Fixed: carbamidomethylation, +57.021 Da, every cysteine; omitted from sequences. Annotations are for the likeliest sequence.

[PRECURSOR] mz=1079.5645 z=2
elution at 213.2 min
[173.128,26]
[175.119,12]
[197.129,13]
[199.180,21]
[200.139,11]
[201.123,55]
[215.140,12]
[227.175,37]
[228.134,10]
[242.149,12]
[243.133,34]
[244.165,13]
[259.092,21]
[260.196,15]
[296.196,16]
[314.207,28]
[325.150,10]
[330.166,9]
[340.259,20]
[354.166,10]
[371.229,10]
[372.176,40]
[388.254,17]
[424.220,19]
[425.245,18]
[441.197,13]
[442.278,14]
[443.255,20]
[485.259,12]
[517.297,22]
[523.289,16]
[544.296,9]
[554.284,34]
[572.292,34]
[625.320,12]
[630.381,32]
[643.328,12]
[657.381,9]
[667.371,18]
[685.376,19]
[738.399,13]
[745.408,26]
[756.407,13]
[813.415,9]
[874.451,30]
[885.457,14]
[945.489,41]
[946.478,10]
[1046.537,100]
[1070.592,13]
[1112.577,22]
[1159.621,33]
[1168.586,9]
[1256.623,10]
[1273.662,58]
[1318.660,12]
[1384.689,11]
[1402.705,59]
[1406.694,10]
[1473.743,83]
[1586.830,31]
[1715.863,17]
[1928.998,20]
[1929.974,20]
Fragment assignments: y2 (260.196), y3 (388.254), y4 (517.297), y5 (630.381), y6 (745.408), y7 (874.451), y8 (945.489), y9 (1046.537), y10 (1159.621), y11 (1273.662), y12 (1402.705), y13 (1473.743), y14 (1586.830), y15 (1715.863), b2 (201.123), b3 (314.207), b5 (572.292), b6 (685.376), b7 (756.407), b8 (885.457), b10 (1112.577), y3-NH3 (371.229), y12-H2O (1384.689), b3-H2O (296.196), b5-H2O (554.284), b6-H2O (667.371), b7-H2O (738.399), a2 (173.128), a5 (544.296), a6 (657.381), IT-H2O internal (197.129), LL-CO internal (199.180), NI-CO internal (200.139), IT internal (215.140), LL internal (227.175), NI internal (228.134), QL internal (242.149), LE internal (243.133), EE internal (259.092), LEE-H2O internal (354.166), LEE internal (372.176), LLEE internal (485.259)
Likeliest peptide: SLLEELAQ[Deamidated]NITAEDLEQLK (confident)
Modifications: deamidation on Q8; Molecular formula: C93H156N22O36; Calculated mass: 2157.1053 Da; Precursor error: +4.3 ppm; Bond coverage: 16 of 18; Observed mass: 2157.114 Da; Residues whose order the peaks leave open: S1-L2, L18-K19

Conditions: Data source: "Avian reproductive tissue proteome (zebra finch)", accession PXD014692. Sample source (organism): Taeniopygia guttata. Experimental condition: run type: fraction series; extract: RIPA buffer protein extract, SDS-PAGE in-gel tryptic digest. Digestion of the proteins employed trypsin. Fragmentation: HCD; instrument: Q Exactive.